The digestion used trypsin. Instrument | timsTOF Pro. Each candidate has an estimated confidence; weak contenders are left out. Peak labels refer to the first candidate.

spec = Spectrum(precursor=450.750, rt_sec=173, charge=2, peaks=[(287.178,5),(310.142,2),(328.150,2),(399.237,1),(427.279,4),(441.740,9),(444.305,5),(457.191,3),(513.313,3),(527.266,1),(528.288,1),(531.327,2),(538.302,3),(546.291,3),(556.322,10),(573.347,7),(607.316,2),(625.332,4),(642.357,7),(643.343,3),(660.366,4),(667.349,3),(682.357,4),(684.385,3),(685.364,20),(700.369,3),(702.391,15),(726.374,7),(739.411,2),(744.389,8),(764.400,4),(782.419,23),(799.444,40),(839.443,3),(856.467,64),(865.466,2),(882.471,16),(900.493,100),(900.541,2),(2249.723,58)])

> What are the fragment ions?
444.305  y3 +IRR
573.347  y4 +E
287.178  y4²⁺
702.391  y5 +E
799.444  y6 +P
328.150  b3 +TPE
457.191  b4 +E
726.374  b6 +IR
427.279  y3-NH3
556.322  y4-NH3
684.385  y5-H2O
685.364  y5-NH3
782.419  y6-NH3
310.142  b3-H2O
441.740  prec-H2O²⁺
900.493  prec
399.237  internal EIR
625.332  internal PEEIR

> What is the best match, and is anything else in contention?
TPEEIRR
ID confidence: 95%
Runners-up: none

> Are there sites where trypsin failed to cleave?
1 missed: after R6.